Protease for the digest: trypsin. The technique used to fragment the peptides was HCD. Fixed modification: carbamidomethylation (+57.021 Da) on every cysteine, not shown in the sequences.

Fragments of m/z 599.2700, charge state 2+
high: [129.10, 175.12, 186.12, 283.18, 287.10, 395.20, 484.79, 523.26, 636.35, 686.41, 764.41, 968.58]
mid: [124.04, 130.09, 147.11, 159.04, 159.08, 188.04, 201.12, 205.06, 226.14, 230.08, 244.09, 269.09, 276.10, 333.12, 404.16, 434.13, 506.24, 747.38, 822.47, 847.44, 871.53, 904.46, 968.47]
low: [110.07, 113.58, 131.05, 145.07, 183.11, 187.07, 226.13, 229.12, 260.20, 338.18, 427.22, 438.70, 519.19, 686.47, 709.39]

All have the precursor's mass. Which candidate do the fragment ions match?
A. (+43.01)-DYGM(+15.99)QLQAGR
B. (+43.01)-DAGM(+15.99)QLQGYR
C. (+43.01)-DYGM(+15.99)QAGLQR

Answer: B
b and y ions with a match: 2 for A, 11 for B and 2 for C.

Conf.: 90%
Marked peaks: 523.26 (y4); 764.41 (y6); 395.20 (y3); 636.35 (y5); 287.10 (b3); 175.12 (y1); 747.38 (y6-17); 904.46 (y8-64); 276.10 (internal M(+15.99)Q); 506.24 (y4-17); 230.08 (b2); 269.09 (b3-18); 205.06 (internal GM(+15.99)); 434.13 (b4); 968.47 (y8); 847.44 (y7-64); 333.12 (internal GM(+15.99)Q); 159.04 (b1); 404.16 (internal AGM(+15.99)Q); 131.05 (a1); 338.18 (y2)